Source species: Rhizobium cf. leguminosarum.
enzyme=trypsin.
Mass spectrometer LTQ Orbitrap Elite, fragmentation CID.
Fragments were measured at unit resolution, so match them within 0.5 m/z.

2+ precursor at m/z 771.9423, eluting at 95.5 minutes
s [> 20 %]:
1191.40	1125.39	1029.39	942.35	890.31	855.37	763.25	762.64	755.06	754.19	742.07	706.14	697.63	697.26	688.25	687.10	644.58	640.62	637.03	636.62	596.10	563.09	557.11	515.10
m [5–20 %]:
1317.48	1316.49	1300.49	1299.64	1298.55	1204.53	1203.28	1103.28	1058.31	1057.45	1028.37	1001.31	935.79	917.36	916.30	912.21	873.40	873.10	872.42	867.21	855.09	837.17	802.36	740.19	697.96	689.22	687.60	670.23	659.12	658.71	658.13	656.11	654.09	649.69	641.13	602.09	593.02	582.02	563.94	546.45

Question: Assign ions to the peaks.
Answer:
y(5): 557.11
y(6): 670.23
y(8): 872.42
y(9): 1001.31
y(11): 1203.28
y(12): 1316.49
y(12)^2+: 658.71
b(8): 873.40
b(10): 1057.45
b(12): 1299.64
y(12)-18: 1298.55
b(8)-18 or y(8)-17: 855.37
precursor-18^2+: 763.25
b(12) 13C: 1300.49

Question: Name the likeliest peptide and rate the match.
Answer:
1. LLITTEAMIAELPK (prob. 0.98)